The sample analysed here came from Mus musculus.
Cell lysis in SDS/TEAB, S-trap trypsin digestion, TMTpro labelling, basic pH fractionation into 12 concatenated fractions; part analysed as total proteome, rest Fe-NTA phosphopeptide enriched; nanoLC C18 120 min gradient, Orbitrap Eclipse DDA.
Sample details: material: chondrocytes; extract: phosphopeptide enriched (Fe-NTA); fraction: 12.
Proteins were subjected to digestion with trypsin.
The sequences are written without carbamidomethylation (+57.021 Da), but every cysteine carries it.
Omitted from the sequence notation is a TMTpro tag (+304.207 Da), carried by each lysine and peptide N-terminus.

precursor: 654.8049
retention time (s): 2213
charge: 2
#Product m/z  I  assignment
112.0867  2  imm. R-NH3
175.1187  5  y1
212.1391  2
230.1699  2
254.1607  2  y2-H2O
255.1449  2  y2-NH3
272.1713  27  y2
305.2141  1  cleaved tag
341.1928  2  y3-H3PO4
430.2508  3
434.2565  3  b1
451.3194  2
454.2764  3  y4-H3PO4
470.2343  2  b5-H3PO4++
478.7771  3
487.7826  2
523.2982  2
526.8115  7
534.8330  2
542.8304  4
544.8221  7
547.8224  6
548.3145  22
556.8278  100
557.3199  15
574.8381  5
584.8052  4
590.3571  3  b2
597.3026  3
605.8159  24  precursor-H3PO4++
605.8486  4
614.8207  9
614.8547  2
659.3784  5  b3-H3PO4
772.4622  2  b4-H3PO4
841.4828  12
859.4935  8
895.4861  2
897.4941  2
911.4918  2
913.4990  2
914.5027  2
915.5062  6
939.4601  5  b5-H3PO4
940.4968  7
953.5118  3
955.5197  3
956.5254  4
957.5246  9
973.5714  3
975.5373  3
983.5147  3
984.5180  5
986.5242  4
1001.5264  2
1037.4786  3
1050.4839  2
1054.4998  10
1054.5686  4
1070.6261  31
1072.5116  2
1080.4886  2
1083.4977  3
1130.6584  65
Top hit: ERS[Phospho]LS[Phospho]PR
ID confidence: 0.99
Formula: C42[13C]7H88N14[15N]2O21P2; Calculated mass: 1307.5961 Da; Precursor mass error: -0.6 ppm; Share of listed intensity explained: 18%; Cleavages seen: 4 of 6; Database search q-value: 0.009; Source protein: Tight junction protein 1 (Tjp1, P39447); Protein's organism: Mus musculus; Precursor neutral mass: 1307.595 Da; Order not shown by the fragments: S3-S5